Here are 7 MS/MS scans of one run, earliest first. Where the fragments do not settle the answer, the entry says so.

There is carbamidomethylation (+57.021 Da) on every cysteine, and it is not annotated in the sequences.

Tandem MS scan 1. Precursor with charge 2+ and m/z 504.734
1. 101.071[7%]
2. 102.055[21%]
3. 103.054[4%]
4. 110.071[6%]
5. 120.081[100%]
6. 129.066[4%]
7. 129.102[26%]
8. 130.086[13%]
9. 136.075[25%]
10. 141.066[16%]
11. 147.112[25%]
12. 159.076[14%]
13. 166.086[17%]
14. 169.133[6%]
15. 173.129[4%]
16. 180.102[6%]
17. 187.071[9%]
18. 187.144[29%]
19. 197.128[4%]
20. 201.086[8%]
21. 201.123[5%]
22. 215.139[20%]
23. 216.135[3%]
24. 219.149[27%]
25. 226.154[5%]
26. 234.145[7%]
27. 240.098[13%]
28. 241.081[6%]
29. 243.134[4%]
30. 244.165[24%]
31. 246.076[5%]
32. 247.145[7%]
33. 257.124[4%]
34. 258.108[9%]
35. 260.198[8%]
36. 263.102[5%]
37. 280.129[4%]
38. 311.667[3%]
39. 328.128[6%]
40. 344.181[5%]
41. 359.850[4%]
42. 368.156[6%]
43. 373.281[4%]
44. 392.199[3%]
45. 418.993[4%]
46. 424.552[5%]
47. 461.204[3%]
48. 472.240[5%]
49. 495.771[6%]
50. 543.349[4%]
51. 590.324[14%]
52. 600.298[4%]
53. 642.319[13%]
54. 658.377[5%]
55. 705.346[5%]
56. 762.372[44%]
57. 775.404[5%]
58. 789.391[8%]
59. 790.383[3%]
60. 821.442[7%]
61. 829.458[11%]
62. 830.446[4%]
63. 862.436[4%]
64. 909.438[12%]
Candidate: TLEQQENF (85%)
Peak annotations: y1 166.09, y2 280.13, b2 215.14, b3 344.18, b4 472.24, b5 600.30, y2-NH3 263.10, b2-H2O 197.13, a2 187.14, imm. Q 101.07, imm. E 102.06, imm. F 120.08

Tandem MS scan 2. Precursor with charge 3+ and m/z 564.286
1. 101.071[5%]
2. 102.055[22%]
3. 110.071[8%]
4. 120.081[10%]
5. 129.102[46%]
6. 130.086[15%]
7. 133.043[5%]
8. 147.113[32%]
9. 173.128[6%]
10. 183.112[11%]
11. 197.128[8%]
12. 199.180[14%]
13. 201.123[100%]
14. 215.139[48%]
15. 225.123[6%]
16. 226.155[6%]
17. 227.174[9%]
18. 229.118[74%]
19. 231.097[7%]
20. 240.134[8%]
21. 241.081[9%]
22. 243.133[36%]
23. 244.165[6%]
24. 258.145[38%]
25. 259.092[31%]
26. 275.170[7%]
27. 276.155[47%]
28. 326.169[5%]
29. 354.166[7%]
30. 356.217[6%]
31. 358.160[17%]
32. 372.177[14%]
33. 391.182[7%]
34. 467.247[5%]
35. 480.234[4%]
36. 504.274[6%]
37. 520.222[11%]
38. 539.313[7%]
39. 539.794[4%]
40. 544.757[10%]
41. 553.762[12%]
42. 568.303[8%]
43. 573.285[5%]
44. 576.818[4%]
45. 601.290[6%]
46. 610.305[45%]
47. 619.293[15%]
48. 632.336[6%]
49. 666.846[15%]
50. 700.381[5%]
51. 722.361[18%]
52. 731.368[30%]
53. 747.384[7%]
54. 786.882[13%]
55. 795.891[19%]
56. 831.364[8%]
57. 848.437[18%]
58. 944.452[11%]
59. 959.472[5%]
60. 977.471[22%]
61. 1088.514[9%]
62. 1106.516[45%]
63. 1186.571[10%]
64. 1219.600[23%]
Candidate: ELEVLQAKCNEQTK via the M+1 peak (85%)
Peak annotations: y1 147.11, y5 619.29, y9 1106.52, y9^2+ 553.76, y10 1219.60, y10^2+ 610.31, b2 243.13, b3 372.18, y1-H2O 129.10, y1-NH3 130.09, y5-H2O 601.29, y9-H2O 1088.51, y9-H2O^2+ 544.76, b2-H2O 225.12, b3-H2O 354.17, a1 102.06, a2 215.14, imm. Q 101.07, imm. C(cam) 133.04

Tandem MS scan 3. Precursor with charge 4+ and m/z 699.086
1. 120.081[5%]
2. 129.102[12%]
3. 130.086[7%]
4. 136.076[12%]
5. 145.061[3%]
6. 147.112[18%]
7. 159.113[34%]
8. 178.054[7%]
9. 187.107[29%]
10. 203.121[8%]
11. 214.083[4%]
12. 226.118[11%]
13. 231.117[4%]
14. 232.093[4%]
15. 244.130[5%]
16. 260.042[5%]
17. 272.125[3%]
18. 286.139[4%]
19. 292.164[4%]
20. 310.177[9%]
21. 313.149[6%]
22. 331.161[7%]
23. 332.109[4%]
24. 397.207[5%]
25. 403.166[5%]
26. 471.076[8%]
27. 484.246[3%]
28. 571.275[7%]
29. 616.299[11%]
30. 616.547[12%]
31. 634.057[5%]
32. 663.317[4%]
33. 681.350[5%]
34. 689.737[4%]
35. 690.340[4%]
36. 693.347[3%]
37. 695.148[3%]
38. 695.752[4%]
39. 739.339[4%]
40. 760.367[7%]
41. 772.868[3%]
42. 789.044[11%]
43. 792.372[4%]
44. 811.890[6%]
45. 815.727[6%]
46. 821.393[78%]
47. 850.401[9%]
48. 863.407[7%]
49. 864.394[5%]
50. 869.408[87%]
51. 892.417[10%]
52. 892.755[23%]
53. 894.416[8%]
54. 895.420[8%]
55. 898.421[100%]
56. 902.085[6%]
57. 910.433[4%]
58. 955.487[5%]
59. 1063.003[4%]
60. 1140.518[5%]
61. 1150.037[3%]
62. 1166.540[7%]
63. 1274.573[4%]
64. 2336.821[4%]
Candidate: VSGSPSSGFRSQSWSRGSPSTVSSSYK via the M+1 peak (90%)
Peak annotations: y1 147.11, y2 310.18, y3 397.21, y4 484.25, y5 571.28, y5^2+ 286.14, y22^3+ 789.04, y23^3+ 821.39, y24^3+ 850.40, y25^3+ 869.41, y26^3+ 898.42, b2 187.11, b3 244.13, b4 331.16, y1-H2O 129.10, y1-NH3 130.09, y2-H2O 292.16, y13-NH3^2+ 663.32, y16-H2O^2+ 863.41, b3-H2O 226.12, b4-H2O 313.15, b18-H2O^2+ 910.43, a2 159.11, internal-SG 145.06, internal-SGS-H2O 214.08, internal-SGS 232.09, internal-SPS 272.13, imm. F 120.08, imm. Y 136.08

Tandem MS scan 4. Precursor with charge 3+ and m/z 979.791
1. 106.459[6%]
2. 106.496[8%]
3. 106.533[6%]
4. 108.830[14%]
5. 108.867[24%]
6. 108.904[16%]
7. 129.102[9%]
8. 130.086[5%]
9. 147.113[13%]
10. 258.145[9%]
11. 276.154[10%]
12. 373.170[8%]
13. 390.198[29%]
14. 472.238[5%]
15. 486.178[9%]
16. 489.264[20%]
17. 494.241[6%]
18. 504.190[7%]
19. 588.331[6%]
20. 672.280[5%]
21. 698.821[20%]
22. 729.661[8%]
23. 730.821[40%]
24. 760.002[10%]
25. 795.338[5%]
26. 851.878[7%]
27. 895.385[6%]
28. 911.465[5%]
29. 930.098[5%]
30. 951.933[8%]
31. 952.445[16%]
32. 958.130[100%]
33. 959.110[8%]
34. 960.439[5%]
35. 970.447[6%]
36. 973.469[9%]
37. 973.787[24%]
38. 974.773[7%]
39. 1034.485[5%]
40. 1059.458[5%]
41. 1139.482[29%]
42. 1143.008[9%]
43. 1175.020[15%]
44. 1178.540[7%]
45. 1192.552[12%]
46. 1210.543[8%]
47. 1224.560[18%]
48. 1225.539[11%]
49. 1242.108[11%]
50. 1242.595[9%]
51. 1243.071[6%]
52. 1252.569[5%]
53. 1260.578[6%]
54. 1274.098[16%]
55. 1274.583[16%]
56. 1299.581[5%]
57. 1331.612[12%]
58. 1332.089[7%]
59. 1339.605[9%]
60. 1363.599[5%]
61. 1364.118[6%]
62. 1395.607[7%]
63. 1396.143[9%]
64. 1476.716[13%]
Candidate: no reliable match

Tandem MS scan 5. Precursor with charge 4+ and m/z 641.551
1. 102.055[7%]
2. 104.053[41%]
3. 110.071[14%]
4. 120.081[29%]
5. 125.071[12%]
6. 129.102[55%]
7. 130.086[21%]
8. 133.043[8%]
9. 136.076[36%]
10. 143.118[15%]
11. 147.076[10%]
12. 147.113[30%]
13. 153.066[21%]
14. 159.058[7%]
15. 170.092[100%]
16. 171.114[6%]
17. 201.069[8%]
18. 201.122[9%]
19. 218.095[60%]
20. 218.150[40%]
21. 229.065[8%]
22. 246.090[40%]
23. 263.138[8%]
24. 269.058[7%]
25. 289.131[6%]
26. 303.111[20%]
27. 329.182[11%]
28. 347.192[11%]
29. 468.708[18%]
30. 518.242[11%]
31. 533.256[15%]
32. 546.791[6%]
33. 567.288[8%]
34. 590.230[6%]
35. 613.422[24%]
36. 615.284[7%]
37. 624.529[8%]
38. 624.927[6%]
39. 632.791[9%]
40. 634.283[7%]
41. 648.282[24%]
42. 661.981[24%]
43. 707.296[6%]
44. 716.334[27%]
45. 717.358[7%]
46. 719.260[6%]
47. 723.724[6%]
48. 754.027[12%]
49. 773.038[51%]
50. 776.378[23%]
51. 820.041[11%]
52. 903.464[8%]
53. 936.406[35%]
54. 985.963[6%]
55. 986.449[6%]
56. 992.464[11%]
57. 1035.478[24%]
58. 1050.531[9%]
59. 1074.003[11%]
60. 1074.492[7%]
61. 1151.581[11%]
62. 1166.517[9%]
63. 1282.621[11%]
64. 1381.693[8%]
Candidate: NMGLYGERVGAFTMVCKDADEAK via the M+1 peak (99%)
Peak annotations: y1 147.11, y2 218.15, y3 347.19, y5 533.26, y6 648.28, y7 776.38, y8 936.41, y8^2+ 468.71, y9 1035.48, y9^2+ 518.24, y10 1166.52, y11^2+ 634.28, y18^2+ 992.46, y18^3+ 661.98, y19^2+ 1074.00, y19^3+ 716.33, y20^3+ 754.03, y21^3+ 773.04, b2 246.09, b3 303.11, y1-H2O 129.10, y1-NH3 130.09, y2-NH3 201.12, y3-H2O 329.18, b2-NH3 229.07, a2 218.10, internal-GL-CO 143.12, internal-GL 171.11, internal-CK 289.13, imm. E 102.06, imm. M 104.05, imm. F 120.08, imm. C(cam) 133.04, imm. Y 136.08

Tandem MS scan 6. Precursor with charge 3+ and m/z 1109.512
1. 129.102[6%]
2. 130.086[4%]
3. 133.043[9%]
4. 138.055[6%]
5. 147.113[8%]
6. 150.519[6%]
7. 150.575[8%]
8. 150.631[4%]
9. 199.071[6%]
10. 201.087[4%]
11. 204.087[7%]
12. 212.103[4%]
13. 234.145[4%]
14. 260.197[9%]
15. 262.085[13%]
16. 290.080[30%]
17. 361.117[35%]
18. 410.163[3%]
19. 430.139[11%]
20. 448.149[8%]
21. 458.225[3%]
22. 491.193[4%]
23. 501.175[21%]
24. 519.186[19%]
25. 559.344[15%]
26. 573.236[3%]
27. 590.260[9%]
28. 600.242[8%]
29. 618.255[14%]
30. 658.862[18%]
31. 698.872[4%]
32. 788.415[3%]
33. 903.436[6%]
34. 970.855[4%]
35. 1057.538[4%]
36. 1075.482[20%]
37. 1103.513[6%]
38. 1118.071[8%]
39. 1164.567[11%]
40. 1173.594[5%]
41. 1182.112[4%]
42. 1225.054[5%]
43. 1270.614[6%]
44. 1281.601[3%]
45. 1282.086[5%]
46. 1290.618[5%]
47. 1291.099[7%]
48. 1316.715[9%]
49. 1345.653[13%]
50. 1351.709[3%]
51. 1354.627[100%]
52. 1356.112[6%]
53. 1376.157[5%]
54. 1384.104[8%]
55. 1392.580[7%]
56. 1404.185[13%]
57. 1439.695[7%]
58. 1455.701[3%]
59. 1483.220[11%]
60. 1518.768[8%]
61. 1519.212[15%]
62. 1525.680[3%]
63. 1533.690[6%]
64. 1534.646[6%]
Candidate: CEASAVPAPDFEWYRDDTRINSAN[Deamidated]GLEIK via the M+1 peak (85%)
Peak annotations: y1 147.11, y2 260.20, y5 559.34, y12 1316.72, y12^2+ 658.86, y19^2+ 1164.57, y21^2+ 1270.61, y24^2+ 1404.19, y25^2+ 1439.70, y26^2+ 1483.22, b2 290.08, b3 361.12, b4 448.15, b5 519.19, b6 618.26, b24^2+ 1384.10, b27^2+ 1533.69, y1-H2O 129.10, y1-NH3 130.09, y23-H2O^2+ 1345.65, b4-H2O 430.14, b5-H2O 501.18, b6-H2O 600.24, a1 133.04, a2 262.09, a5 491.19, a6 590.26, prec-NH3^3+ 1103.51, internal-EA 201.09

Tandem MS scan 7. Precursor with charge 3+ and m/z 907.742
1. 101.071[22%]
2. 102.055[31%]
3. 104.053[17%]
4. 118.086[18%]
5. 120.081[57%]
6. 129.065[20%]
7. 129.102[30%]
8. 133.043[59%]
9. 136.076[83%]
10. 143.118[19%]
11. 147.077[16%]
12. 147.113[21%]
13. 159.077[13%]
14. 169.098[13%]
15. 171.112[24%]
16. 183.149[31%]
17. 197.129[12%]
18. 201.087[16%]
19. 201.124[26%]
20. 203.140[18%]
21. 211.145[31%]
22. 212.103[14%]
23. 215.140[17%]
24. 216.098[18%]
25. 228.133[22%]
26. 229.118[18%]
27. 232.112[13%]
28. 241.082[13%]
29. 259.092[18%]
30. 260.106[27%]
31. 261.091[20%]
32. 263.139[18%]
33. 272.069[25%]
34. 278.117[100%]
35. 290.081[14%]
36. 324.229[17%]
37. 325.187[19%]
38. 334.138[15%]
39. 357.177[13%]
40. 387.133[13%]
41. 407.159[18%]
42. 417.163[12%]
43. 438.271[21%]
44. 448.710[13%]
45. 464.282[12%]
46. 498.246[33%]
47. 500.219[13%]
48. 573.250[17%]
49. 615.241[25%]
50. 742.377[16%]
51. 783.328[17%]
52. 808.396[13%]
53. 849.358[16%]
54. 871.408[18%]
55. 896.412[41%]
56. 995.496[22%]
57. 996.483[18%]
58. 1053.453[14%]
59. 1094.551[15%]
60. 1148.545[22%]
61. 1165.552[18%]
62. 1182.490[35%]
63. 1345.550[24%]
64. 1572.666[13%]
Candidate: IDQSEFEGFEYINPLLMSAEECV via the M+1 peak (98%)
Peak annotations: y1 118.09, y2 278.12, y3 407.16, y10 1148.55, b2 229.12, b3 357.18, b5 573.25, b7 849.36, b9 1053.45, b10 1182.49, b11 1345.55, b13 1572.67, y2-H2O 260.11, a2 201.12, internal-PLL 324.23, internal-INP 325.19, internal-FEG 334.14, internal-SAEE 417.16, internal-INPL 438.27, imm. Q 101.07, imm. E 102.06, imm. M 104.05, imm. F 120.08, imm. C(cam) 133.04, imm. Y 136.08

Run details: Sampled organism(s): Homo sapiens. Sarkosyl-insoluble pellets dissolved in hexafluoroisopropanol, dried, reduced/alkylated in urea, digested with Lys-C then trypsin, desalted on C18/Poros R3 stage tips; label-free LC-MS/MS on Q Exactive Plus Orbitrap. Conditions of this sample: material: brain; extract: sarkosyl-insoluble fraction; method: label-free LC-MS/MS, Q Exactive Plus. enzyme=trypsin. The fragmentation method was HCD.